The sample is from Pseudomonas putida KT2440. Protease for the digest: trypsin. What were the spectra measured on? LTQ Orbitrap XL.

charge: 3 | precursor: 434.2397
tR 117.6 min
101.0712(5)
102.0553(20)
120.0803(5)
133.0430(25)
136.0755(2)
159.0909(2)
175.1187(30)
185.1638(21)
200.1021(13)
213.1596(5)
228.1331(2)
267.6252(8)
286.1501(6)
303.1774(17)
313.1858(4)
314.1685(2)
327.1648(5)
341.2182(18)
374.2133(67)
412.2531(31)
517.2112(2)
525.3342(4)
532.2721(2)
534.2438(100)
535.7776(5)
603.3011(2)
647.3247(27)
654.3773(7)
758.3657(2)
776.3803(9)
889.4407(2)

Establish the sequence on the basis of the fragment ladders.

Precursor at m/z 434.2397 and 3+, hence neutral mass 1299.697 Da.

Start at 19.018 (water plus a proton) and follow the y series from the C-terminus:
y1 175.1187: +156.1009 = R
y2 303.1774: +128.0587 = Q
y3 374.2133: +71.0359 = A
y4 534.2438: +160.0305 = C(+57.02)
y5 647.3247: +113.0809 = L/I
y6 776.3803: +129.0556 = E
End of the y ladder to MH+: 524.32 = residues left unassigned

The b ladder begins at 1.007 (a proton) and is read from the N-terminus:
b2 213.1596: +212.1523 = possibly L/I + V (order not shown)
b3 341.2182: +128.0586 = Q
b4 412.2531: +71.0349 = A
b5 525.3342: +113.0811 = L/I
b6 654.3773: +129.0431 = E

So far the sequence reads <212.1523>QALELC[Carbamidomethyl]AQR, with masses in place of the unread parts. Leu and Ile weigh the same, so both are written L.

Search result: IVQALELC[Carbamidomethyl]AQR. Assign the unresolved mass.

212.1523 = IV (calculated 212.152)
Total: 1299.697 Da calculated, 1299.697 Da from the precursor.

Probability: 99%
What each peak is:
* 101.0712 = imm(Q)
* 102.0553 = imm(E)
* 133.0430 = imm(C(cam))
* 175.1187 = y1
* 185.1638 = a2
* 200.1021 = int(QA)
* 213.1596 = b2
* 228.1331 = int(VQ)
* 267.6252 = y4^2
* 286.1501 = y2-NH3
* 303.1774 = y2
* 313.1858 = int(QAL)
* 314.1685 = int(ALE)
* 341.2182 = b3
* 374.2133 = y3
* 412.2531 = b4
* 517.2112 = y4-NH3
* 525.3342 = b5
* 534.2438 = y4
* 535.7776 = y9-H2O^2
* 647.3247 = y5
* 654.3773 = b6
* 758.3657 = y6-H2O
* 776.3803 = y6
* 889.4407 = y7